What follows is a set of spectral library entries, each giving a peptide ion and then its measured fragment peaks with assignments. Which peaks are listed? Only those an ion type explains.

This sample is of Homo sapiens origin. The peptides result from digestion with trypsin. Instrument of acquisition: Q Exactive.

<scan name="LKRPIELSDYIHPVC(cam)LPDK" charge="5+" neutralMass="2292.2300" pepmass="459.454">
<mass_to_charge>110.071 129.102 130.086 133.043 136.076 147.113 180.100 262.140 357.159 359.192 369.239 414.213 425.779 469.297 489.277 489.612 526.809 554.653 608.342 608.422 664.885 733.414 733.913 737.465 828.429 1328.755</mass_to_charge>
<intensity>42 31 11 45 73 48 23 49 11 100 10 9 15 13 17 26 23 9 11 13 12 27 27 47 10 14</intensity>
<ann>"imm(H)" "y1-H2O" "y1-NH3" "imm(C(cam))" "imm(Y)" "y1" "y3^2" "y2" "int(PVC(cam))" "y3" "b6^2" "int(YIH)" "b7^2" "b8^2" "b12^3" "b12^3 13C" "b9^2" "b14^3" "b10^2" "b5" "b11^2" "b12^2" "b12^2 13C" "b6" "y7" "b11"</ann>
</scan>
How sure: 99%

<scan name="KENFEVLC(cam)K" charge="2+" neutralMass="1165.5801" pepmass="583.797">
<mass_to_charge>120.081 129.102 130.086 133.043 147.113 240.134 258.145 289.133 290.117 307.143 373.151 391.161 420.228 490.229 502.231 519.294 631.274 648.298 648.344 719.372 730.344 747.367 795.408 860.450 909.451 1038.495</mass_to_charge>
<intensity>9 100 23 49 31 20 11 14 8 86 8 19 28 11 8 17 8 8 12 10 9 25 13 15 23 26</intensity>
<ann>"imm(F)" "y1-H2O" "y1-NH3" "imm(C(cam))" "y1" "b2-H2O" "b2" "y2-H2O" "y2-NH3" "y2" "int(ENF-H2O)" "int(ENF)" "y3" "int(NFEV)" "b4-NH3" "y4" "b5-NH3" "b5" "y5" "a6" "b6-NH3" "b6" "y6" "b7" "y7" "y8"</ann>
</scan>
How sure: 99%